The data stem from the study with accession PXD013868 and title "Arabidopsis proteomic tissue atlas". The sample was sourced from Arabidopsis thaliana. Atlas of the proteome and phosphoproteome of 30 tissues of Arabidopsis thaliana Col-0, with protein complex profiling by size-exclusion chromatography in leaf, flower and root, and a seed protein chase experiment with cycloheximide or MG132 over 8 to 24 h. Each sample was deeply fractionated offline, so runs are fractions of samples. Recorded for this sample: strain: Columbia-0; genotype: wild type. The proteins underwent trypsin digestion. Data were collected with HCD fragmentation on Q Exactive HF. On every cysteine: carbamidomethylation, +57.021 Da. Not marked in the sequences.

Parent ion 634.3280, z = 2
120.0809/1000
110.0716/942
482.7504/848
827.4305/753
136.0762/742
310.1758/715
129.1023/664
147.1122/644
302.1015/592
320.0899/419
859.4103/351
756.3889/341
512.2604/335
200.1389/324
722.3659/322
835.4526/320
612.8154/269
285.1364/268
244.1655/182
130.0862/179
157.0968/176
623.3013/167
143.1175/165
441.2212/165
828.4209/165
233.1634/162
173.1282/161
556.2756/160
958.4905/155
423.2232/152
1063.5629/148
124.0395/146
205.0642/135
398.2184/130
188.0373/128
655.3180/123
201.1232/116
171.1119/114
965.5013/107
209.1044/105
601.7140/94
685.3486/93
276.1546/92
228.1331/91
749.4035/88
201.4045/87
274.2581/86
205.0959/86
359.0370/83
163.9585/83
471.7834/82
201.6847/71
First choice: (+43.01)-LFHAAEFVYK, very likely
Mods: carbamylation on the N-terminus; Elemental formula: C62H86N14O15; Monoisotopic mass: 1266.6397 Da; Share of listed intensity explained: 61%; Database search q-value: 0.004; Measured neutral mass: 1266.641 Da; Order not shown by the fragments: E6-F7
Assignments:
147.1122 → y1
310.1758 → y2
685.3486 → y5
756.3889 → y6
827.4305 → y7
482.7504 → y8²⁺
556.2756 → y9²⁺
157.0968 → b1
441.2212 → b3
512.2604 → b4
859.4103 → b7
958.4905 → b8
130.0862 → y1-NH3
129.1023 → a1
209.1044 → internal HA
285.1364 → internal FH
110.0716 → imm. H
120.0809 → imm. F
136.0762 → imm. Y